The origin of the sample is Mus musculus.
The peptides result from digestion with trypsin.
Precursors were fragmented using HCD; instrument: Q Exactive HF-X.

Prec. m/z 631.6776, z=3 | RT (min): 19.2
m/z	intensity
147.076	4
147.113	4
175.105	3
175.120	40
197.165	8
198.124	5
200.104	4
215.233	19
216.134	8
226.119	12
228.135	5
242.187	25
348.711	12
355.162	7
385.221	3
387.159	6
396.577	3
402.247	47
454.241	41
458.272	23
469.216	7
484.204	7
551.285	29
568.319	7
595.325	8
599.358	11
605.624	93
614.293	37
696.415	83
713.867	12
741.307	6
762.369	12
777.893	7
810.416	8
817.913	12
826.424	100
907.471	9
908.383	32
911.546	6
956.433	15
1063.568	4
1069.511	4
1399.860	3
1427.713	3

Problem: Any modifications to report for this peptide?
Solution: None to report.

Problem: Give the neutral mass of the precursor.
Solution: 1892.011 Da; that is (m/z − 1.00728) times 3.

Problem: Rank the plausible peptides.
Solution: LKPQEEEQSKPPARGAK
Confidence: confident

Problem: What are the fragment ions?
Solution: 147.113 is y1 | 242.187 is b2 | 348.711 is y7^2 | 355.162 is int(PQE) | 484.204 is int(PQEE) | 551.285 is y15^3 | 599.358 is y6 | 696.415 is y7 | 713.867 is y13^2 | 741.307 is int(PQEEEQ) | 777.893 is y14^2 | 817.913 is y15-NH3^2 | 826.424 is y15^2 | 911.546 is y9 | 1069.511 is b9